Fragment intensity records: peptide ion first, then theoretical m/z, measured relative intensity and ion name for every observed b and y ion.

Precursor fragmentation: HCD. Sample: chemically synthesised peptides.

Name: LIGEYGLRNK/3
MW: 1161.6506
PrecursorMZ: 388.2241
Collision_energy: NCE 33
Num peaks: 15
131.081 1 y2^2+
147.113 25 y1
227.175 4 b2
261.156 9 y2
294.185 6 y5^2+
375.716 33 y6^2+
417.257 12 y3
440.238 2 y7^2+
468.749 21 y8^2+
525.291 4 y9^2+
530.341 16 y4
587.362 100 y5
750.426 82 y6
879.468 6 y7
936.490 31 y8

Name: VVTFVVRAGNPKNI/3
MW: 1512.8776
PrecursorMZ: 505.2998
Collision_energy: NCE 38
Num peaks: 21
132.102 8 y1
199.144 100 b2
246.145 33 y2
300.192 12 b3
374.240 8 y3
401.253 3 b7^2+
447.260 7 b4
471.293 23 y4
484.785 7 y9^2+
534.320 13 y10^2+
570.830 5 b11^2+
585.336 5 y5
607.854 8 y11^2+
642.357 8 y6
658.378 10 y12^2+
707.912 2 y13^2+
713.394 2 y7
869.495 7 y8
968.564 15 y9
1067.632 18 y10
1214.700 5 y11

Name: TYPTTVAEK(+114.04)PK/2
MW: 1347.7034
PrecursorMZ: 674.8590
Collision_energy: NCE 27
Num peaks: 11
244.166 3 y2
265.118 8 b2
486.303 3 y3
542.803 100 y9^2+
615.346 4 y4
624.335 3 y10^2+
686.383 14 y5
785.452 6 y6
886.499 12 y7
987.547 7 y8
1084.600 28 y9

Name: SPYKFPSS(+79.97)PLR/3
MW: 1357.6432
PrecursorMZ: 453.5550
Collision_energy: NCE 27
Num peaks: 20
175.119 20 y1
185.092 57 b2
193.132 10 y3^2+
288.203 3 y2
348.155 3 b3
360.689 13 b6^2+
368.673 27 y6^2+
385.256 73 y3
404.205 7 b7^2+
442.207 20 y7^2+
476.250 7 b4
506.255 40 y8^2+
552.254 7 y4
587.786 100 y9^2+
623.319 30 b5
636.313 27 y10^2+
639.286 10 y5
736.339 77 y6
883.407 53 y7
1011.502 3 y8

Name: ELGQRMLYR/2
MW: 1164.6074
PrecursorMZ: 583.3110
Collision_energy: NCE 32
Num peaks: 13
175.119 66 y1
243.134 13 b2
338.182 16 y2
369.708 2 y5^2+
433.737 3 y6^2+
451.266 11 y3
462.248 9 y7^2+
518.790 100 y8^2+
582.307 27 y4
584.315 9 b5
715.356 5 b6
828.440 15 b7
991.503 27 b8

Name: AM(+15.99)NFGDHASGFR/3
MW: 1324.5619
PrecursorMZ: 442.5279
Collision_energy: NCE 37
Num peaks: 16
175.119 31 y1
219.080 11 b2
322.187 4 y2
333.123 3 b3
337.672 31 y6^2+
379.209 19 y3
395.186 5 y7^2+
423.696 17 y8^2+
466.241 85 y4
497.230 13 y9^2+
537.278 100 y5
674.337 45 y6
789.364 10 y7
846.385 28 y8
993.454 4 y9
1107.497 1 y10

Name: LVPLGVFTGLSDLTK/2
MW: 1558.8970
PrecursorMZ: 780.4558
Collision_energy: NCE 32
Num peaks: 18
147.113 8 y1
213.160 12 b2
248.160 9 y2
310.213 4 b3
361.245 7 y3
476.271 5 y4
480.318 4 b5
563.304 13 y5
579.386 2 b6
674.380 77 y13^2+
676.388 6 y6
733.409 30 y7
834.457 39 y8
981.525 90 y9
1080.594 15 y10
1137.615 100 y11
1250.699 25 y12
1347.752 29 y13

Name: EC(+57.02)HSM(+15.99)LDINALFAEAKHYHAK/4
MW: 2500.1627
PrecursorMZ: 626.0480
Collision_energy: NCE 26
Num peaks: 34
147.113 4 y1
218.150 2 y2
331.107 4 b5^2+
355.209 2 y3
387.649 5 b6^2+
401.209 1 y10^3+
427.139 2 b3
427.735 2 y7^2+
438.903 2 y11^3+
445.163 23 b7^2+
492.257 2 y8^2+
500.597 6 y13^3+
501.705 7 b8^2+
518.272 5 y4
527.775 16 y9^2+
538.291 6 y14^3+
558.726 9 b9^2+
594.245 15 b10^2+
601.309 69 y10^2+
655.331 7 y5
657.851 52 y11^2+
661.207 7 b5
693.370 60 y12^2+
750.391 100 y13^2+
774.291 4 b6
806.933 22 y14^2+
854.463 5 y7
864.447 14 y15^2+
889.318 32 b7
920.989 2 y16^2+
1002.402 8 b8
1054.543 2 y9
1116.445 2 b9
1187.482 2 b10

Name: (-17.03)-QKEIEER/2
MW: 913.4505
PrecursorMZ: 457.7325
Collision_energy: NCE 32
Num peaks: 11
175.119 40 y1
240.134 88 b2
304.162 57 y2
369.177 47 b3
402.217 7 y6^2+
433.204 85 y3
482.261 12 b4
546.288 94 y4
611.304 3 b5
675.331 100 y5
740.346 2 b6